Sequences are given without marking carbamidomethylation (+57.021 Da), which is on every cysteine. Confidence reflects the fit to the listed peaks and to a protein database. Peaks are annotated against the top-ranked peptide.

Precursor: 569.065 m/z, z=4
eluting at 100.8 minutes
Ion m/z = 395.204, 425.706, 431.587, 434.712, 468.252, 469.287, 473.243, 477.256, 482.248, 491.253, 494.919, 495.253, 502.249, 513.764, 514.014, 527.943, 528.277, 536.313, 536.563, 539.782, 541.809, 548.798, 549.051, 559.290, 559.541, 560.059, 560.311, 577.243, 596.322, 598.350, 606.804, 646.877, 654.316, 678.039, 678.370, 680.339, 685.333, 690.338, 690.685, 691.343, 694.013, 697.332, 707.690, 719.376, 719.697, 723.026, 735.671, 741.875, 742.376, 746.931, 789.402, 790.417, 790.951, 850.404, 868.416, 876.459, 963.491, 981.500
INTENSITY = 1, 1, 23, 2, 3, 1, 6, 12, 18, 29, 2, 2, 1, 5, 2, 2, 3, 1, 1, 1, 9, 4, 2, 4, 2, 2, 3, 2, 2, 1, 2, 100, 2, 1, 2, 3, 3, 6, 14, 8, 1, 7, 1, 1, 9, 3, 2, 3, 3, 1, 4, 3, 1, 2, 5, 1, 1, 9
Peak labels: {"541.81": "y9++", "598.35": "y10++ +L", "646.88": "y11++ +P", "431.59": "y11+++", "469.29": "y12+++ +L", "746.93": "y13++ +S", "678.04": "y18+++", "868.42": "b8+", "434.71": "b8++", "981.50": "b9+ +L", "491.25": "b9++", "539.78": "b10++ +P", "596.32": "b11++ +L", "850.40": "b8-H2O+", "425.71": "b8-H2O++", "963.49": "b9-H2O+", "482.25": "b9-H2O++", "678.37": "y18+++ 13C"}
Proposed sequence: LQTHDVSSLPLPRPSPYLPR (highly likely)
Formula: C103H165N29O29 | Calculated mass: 2272.2328 Da | Backbone bonds with an ion: 6 of 19 | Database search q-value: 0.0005 | Taxon: Mus musculus | Neutral mass: 2272.231 Da | Order taken from the database: L1-Q2, T3-S7, P12-R20

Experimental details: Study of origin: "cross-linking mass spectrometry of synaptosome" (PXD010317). Sample source (organism): Mus musculus. Sample details: run type: fraction series; strain: C57BL/6; material: hippocampus; extract: synaptosome fraction; treatment: DSSO cross-linking; fraction: SCX fraction 17. Proteins were cut into peptides with trypsin. The fragmentation method was CID, and the measurements were made on LTQ Orbitrap Elite.